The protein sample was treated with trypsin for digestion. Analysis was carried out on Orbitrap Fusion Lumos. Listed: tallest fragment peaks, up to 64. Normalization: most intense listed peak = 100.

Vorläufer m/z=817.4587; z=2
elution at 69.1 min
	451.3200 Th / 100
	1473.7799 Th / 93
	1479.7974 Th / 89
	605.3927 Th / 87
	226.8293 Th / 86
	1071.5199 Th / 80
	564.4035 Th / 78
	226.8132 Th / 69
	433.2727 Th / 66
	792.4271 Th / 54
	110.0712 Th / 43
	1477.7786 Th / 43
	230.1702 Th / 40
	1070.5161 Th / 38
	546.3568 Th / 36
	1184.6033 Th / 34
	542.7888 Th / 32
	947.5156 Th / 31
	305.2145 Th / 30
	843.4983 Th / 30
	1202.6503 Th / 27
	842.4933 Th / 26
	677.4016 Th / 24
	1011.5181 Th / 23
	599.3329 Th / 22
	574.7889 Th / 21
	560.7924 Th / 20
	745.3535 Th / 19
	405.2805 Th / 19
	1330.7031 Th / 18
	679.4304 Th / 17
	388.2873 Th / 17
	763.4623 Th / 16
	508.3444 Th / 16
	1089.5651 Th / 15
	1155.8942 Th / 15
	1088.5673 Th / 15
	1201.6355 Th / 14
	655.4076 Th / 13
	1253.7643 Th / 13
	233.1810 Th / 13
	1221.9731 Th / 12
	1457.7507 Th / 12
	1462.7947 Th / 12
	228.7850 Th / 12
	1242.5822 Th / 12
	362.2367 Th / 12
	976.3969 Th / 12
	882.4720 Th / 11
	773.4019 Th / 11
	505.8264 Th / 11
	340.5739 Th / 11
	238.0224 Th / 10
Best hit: [+304.2071]-QLMDYDIK[+304.2071]
Confidence: confident, 99%
Formula: C61[13C]14H122N12[15N]4O21S | Theoretical neutral mass: 1632.9042 Da | Mass error: -0.8 ppm | Matched intensity: 32% | Precursor neutral mass: 1632.903 Da | Order taken from the database: none
Fragment assignments:
	451.3200 Th / 100 <y1>
	1473.7799 Th / 93 <n/a>
	1479.7974 Th / 89 <n/a>
	605.3927 Th / 87 <n/a>
	226.8293 Th / 86 <n/a>
	1071.5199 Th / 80 <n/a>
	564.4035 Th / 78 <y2>
	226.8132 Th / 69 <n/a>
	433.2727 Th / 66 <b1>
	792.4271 Th / 54 <b4>
	110.0712 Th / 43 <n/a>
	1477.7786 Th / 43 <n/a>
	230.1702 Th / 40 <n/a>
	1070.5161 Th / 38 <b6>
	546.3568 Th / 36 <b2>
	1184.6033 Th / 34 <n/a>
	542.7888 Th / 32 <n/a>
	947.5156 Th / 31 <n/a>
	305.2145 Th / 30 <intact tag>
	843.4983 Th / 30 <n/a>
	1202.6503 Th / 27 <n/a>
	842.4933 Th / 26 <y4>
	677.4016 Th / 24 <b3>
	1011.5181 Th / 23 <n/a>
	599.3329 Th / 22 <n/a>
	574.7889 Th / 21 <n/a>
	560.7924 Th / 20 <n/a>
	745.3535 Th / 19 <n/a>
	405.2805 Th / 19 <a1>
	1330.7031 Th / 18 <n/a>
	679.4304 Th / 17 <y3>
	388.2873 Th / 17 <n/a>
	763.4623 Th / 16 <n/a>
	508.3444 Th / 16 <n/a>
	1089.5651 Th / 15 <y6 13C>
	1155.8942 Th / 15 <n/a>
	1088.5673 Th / 15 <y6>
	1201.6355 Th / 14 <y7>
	655.4076 Th / 13 <n/a>
	1253.7643 Th / 13 <n/a>
	233.1810 Th / 13 <n/a>
	1221.9731 Th / 12 <n/a>
	1457.7507 Th / 12 <n/a>
	1462.7947 Th / 12 <n/a>
	228.7850 Th / 12 <n/a>
	1242.5822 Th / 12 <n/a>
	362.2367 Th / 12 <n/a>
	976.3969 Th / 12 <n/a>
	882.4720 Th / 11 <n/a>
	773.4019 Th / 11 <n/a>
	505.8264 Th / 11 <n/a>
	340.5739 Th / 11 <n/a>
	238.0224 Th / 10 <n/a>